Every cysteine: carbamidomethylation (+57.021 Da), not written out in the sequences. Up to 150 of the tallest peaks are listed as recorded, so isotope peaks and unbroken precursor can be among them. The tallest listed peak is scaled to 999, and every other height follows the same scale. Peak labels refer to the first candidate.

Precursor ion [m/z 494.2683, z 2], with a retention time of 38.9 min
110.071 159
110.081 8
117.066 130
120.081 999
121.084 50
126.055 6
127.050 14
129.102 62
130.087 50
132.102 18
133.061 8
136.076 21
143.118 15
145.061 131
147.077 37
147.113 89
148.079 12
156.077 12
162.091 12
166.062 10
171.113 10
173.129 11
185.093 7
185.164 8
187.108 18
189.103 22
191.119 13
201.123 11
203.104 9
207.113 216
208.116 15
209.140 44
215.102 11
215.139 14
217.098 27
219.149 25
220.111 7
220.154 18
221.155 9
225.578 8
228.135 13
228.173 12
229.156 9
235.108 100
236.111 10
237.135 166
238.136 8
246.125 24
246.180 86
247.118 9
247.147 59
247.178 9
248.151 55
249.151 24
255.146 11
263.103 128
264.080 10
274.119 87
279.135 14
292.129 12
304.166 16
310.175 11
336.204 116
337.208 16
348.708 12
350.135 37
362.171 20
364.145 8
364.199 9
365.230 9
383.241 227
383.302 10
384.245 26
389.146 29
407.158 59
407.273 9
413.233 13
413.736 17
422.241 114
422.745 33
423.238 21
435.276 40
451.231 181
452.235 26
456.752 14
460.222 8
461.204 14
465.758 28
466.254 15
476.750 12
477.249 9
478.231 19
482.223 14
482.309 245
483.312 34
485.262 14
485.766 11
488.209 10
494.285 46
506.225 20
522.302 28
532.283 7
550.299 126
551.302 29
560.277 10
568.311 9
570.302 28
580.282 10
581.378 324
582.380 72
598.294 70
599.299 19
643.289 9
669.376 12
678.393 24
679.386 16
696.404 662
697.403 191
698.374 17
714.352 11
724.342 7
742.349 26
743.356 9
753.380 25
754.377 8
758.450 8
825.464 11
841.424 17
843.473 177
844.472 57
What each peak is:
mz,ion
120.081,imm F
696.404,y6
581.378,y5
482.309,y4
383.241,y3
207.113,int SF-CO
697.403,y6 iso1
451.231,int DVVH
843.473,y7
237.135,int VH
110.071,imm H
145.061,b2
117.066,a2
263.103,int FD
336.204,int VVH
422.241,y7(2+)
235.108,int SF
147.113,y1
274.119,b3-H2O
246.180,y2
582.380,y5 iso1
129.102,y1-H2O
407.158,b4
844.472,y7 iso1
130.087,y1-NH3
121.084,imm F iso1
209.140,int VH-CO
350.135,int SFD
483.312,y4 iso1
422.745,y7(2+) iso1
389.146,b4-H2O
465.758,y8(2+)
217.098,int SF-H2O
384.245,y3 iso1
452.235,int DVVH iso1
742.349,b7
678.393,y6-H2O
506.225,b5
362.171,int FDV
478.231,a5
187.108,int DV-CO
841.424,b8
679.386,y6-NH3
337.208,int VVH iso1
208.116,int SF-CO iso1
485.262,precursor-H2O(2+)
456.752,y8-H2O(2+)
127.050,b2-H2O
413.233,y7-H2O(2+)
348.708,y6(2+)
292.129,b3
228.173,y2-H2O
215.102,int DV
485.766,precursor-H2O(2+) iso1
825.464,y7-H2O
488.209,b5-H2O
236.111,int SF iso1
229.156,y2-NH3
743.356,b7 iso1
365.230,y3-H2O
238.136,int VH iso1
724.342,b7-H2O
Match: GSFDVVHVK (99%)
Modified residues: none; Formula: C45H70N12O13; Calculated monoisotopic mass: 986.5185 Da; Mass error: +3.6 ppm; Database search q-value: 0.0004; Protein match: Small ribosomal subunit protein eS4 (rps4x, Q642H9); Measured neutral mass: 986.522 Da; Specificity: one end was not made by the enzyme; Order taken from the database: none

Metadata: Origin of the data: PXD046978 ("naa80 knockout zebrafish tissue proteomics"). Derived from Danio rerio. Recorded for this sample: material: gut; genotype: wild type. The protease here was trypsin. Peptides were fragmented with HCD and the spectra were recorded on Orbitrap Exploris 480.